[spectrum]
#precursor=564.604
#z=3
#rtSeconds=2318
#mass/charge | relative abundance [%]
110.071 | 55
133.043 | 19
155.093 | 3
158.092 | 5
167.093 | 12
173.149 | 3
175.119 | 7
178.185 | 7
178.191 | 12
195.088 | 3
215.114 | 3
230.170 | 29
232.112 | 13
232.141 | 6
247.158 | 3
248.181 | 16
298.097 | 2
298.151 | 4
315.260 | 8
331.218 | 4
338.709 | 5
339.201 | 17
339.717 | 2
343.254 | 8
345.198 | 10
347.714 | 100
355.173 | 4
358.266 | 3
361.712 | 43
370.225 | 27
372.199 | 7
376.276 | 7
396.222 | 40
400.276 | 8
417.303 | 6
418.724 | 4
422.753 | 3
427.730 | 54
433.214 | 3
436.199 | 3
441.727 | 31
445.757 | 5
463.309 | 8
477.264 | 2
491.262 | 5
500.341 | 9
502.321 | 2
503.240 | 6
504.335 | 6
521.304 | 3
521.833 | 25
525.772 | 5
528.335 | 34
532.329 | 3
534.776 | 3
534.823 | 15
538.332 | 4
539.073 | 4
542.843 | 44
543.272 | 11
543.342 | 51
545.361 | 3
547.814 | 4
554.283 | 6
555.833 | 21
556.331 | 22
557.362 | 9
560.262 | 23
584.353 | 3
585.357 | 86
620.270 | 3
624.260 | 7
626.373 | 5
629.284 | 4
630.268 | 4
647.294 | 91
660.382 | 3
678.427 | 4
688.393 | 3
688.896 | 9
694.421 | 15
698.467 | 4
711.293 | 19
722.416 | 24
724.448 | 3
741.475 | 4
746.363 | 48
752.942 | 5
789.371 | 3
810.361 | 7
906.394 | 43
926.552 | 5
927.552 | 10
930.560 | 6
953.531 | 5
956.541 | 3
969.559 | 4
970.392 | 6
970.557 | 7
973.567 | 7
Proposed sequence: [+229.1629]-IGQGHC[+57.0215]VSGMGM[+15.9949]GR (85%); alternatively [+229.1629]-IGQGHC[+57.0215]VSGM[+15.9949]GMGR (15%)
Elemental formula: C64[13C]4H115N22[15N]O21S3 | Bonds covered: 11 of 13 | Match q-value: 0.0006 | Source protein: Fibrillin-1 (FBN1, P35555) | Position in protein: 2681-2694 | Organism: Homo sapiens | Observed mass: 1690.790 Da | Order not shown by the fragments: G9-M10, G11-M12
Peak annotations (first sequence): y1 (175.12), y2 (232.14), y4 (436.20), y6 (624.26), y7 (711.29), y8 (810.36), y9 (970.39), b1 (343.25), b2 (400.28), b3 (528.34), b4 (585.36), b5 (722.42), b5 2+ (361.71), b6 2+ (441.73), b7 2+ (491.26), b8 2+ (534.78), y1-NH3 (158.09), y2-NH3 (215.11), y4-CH4SO (372.20), y5-CH4SO (503.24), y6-CH4SO (560.26), y7-CH4SO (647.29), y8-CH4SO (746.36), y9-CH4SO (906.39), b6-NH3 2+ (433.21), b8-H2O 2+ (525.77), b9-H2O 2+ (554.28), a1 (315.26), a3 (500.34), a4 (557.36), a5 (694.42), precursor-CH4SO 3+ (543.27), Imm-H (110.07), Imm-C(cam) (133.04), intact tag (230.17)

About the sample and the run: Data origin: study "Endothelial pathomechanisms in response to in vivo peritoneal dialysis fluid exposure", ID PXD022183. Derived from Homo sapiens. The study examines how exposure to conventional glucose-based peritoneal dialysis fluid changes the proteome of peritoneal vascular endothelium. Omental arterioles were micro-dissected from biopsies of children on peritoneal dialysis and of age-matched controls with normal renal function, then compared by TMT multiplexed proteomics; a parallel in vitro endothelial cell model tested dialysis fluid with and without alanyl-glutamine. The protease here was trypsin. The instrument in this experiment was Q Exactive; ions were fragmented by HCD.